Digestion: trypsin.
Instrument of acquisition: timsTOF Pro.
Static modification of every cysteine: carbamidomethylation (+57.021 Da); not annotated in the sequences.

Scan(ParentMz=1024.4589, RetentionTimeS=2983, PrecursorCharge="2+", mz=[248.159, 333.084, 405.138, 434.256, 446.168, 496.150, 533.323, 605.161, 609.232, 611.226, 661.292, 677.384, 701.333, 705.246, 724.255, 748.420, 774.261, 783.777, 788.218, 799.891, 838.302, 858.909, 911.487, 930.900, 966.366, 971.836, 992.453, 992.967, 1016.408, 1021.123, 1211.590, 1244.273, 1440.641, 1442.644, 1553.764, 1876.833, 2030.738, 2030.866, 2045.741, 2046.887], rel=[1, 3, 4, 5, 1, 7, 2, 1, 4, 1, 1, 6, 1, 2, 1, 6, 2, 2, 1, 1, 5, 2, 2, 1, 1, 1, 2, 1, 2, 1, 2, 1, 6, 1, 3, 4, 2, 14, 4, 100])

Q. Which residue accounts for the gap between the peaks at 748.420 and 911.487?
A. The residue matching the gap of 163.067 is tyrosine (Y), residue mass 163.063.

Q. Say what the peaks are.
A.
248.16: y2
434.26: y4
533.32: y5
677.38: y7
748.42: y8
911.49: y9
1211.59: y12
333.08: b3
496.15: b4
609.23: b5

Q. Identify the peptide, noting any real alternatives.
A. GDCYINNGENYAGSVSVTK, probability 0.99